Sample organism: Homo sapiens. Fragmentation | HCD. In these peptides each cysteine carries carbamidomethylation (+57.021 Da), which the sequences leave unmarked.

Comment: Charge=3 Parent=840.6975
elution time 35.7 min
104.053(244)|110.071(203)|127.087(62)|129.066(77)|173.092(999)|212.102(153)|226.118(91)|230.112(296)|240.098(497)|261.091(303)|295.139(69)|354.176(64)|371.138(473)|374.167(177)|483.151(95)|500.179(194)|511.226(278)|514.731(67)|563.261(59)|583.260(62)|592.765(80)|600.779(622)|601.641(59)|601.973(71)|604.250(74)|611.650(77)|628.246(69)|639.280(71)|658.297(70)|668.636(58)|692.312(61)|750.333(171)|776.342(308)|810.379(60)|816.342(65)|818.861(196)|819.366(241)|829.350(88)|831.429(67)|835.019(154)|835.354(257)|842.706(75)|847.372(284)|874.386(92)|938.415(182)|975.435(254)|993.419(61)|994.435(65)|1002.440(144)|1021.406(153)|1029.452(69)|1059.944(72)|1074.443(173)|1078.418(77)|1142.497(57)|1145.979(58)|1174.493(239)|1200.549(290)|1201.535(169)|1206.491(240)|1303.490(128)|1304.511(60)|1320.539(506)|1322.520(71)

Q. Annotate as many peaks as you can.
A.
| m/z | ion |
|---|---|
| 104.053 | imm(M) |
| 110.071 | imm(H) |
| 173.092 | y2 |
| 212.102 | a2 |
| 226.118 | int. PQ |
| 230.112 | y3 |
| 240.098 | b2 |
| 261.091 | int. ME |
| 354.176 | int. PQQ |
| 371.138 | b3 |
| 374.167 | y5 |
| 483.151 | b4-NH3 |
| 500.179 | b4 |
| 511.226 | y6 |
| 600.779 | y12^2 |
| 628.246 | b5 |
| 639.280 | y7 |
| 750.333 | y15^2 |
| 776.342 | y8 |
| 818.861 | y16^2 |
| 819.366 | y16^2+i |
| 835.019 | parent-NH3^3 |
| 835.354 | parent-NH3^3+i |
| 847.372 | y9 |
| 874.386 | y17-NH3^2 |
| 938.415 | y18-NH3^2 |
| 975.435 | y10 |
| 993.419 | a8 |
| 1002.440 | y19-NH3^2 |
| 1021.406 | b8 |
| 1078.418 | b9 |
| 1145.979 | b20^2 |
| 1174.493 | b21^2 |
| 1200.549 | y12 |
| 1206.491 | b10 |
| 1303.490 | b11-NH3 |
| 1320.539 | b11 |

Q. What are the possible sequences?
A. [Gln->pyro-Glu]-QQMEQQQHGQNPQQAHQHSGGPG
Certainty: very high

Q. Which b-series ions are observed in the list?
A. b2, b3, b4, b5, b8, b9, b10, b11, b20 and b21.